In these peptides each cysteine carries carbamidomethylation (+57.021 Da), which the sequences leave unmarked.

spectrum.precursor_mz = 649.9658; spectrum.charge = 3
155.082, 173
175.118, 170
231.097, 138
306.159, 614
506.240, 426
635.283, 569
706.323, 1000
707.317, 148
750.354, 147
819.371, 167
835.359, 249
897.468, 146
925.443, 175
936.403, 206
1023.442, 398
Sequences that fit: {"QQARPDASASTEAEAEMR": "very likely"}
Modified residues: none
Elemental formula: C76H126N26O32S
Calculated monoisotopic mass: 1946.8752 Da
Precursor error: +0.2 ppm
Bond coverage: 8 of 17
Residues the ladder does not order: Q1-A9, A15-E16
Labelled peaks:
175.118	y_1
306.159	y_2
506.240	y_4
635.283	y_5
706.323	y_6
835.359	y_7
936.403	y_8
1023.442	y_9
925.443	b_9
750.354	b_7-NH3
231.097	internal TE

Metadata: The analysed material came from Microbacterium sp. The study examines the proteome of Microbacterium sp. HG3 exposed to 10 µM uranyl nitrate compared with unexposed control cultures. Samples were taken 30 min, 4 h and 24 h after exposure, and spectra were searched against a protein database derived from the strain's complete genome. Proteins were separated by SDS-PAGE, gel bands were excised and digested with trypsin, and peptides were analysed by nanoLC-MS/MS with a 180-min gradient on a Q Exactive HF. Sample details: strain: HG3. The digesting enzyme was trypsin. Data were collected on Q Exactive HF.